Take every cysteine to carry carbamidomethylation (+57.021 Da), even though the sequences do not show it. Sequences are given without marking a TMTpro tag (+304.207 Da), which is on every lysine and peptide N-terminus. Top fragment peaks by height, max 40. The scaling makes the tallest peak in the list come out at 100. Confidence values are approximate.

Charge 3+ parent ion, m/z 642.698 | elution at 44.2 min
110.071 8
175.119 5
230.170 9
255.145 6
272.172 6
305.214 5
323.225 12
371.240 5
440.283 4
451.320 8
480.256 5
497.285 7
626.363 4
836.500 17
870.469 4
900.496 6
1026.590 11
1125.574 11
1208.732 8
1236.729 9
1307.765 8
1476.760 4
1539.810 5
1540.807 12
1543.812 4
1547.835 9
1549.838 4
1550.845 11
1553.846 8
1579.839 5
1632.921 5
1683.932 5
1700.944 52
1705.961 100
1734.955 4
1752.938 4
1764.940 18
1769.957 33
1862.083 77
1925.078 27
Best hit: KCEPIAM[Oxidation]TVPR
Confidence in the match: 0.90
Molecular formula: C71[13C]14H146N18[15N]4O23S2
Calculated monoisotopic mass: 1925.0724 Da
Bonds covered: 6 of 10
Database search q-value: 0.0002
Source protein: Coronin-1A (Coro1a, Q91ZN1)
Residues: 344-354
Taxon: Rattus norvegicus
Interpreted peaks: {"y1": 175.12, "y2-NH3": 255.15, "y2": 272.17, "cleaved tag": 305.21, "y3": 371.24, "y6-CH4SO": 626.36, "y8-CH4SO": 836.50, "y8": 900.50, "b3": 1026.59, "y10-CH4SO": 1125.57, "a5": 1208.73, "b5": 1236.73, "b6": 1307.77, "b10-NH3": 1734.96}

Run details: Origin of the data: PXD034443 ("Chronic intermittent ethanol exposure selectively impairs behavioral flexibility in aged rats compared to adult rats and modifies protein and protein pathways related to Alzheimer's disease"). Taxonomy: Rattus norvegicus. The sample: material: hippocampus; time: young adult (8 weeks old at start); tmt mix: ethanol gavage and water gavage rats; fraction: 10. The protease used was trypsin. The instrument in this experiment was Q Exactive HF.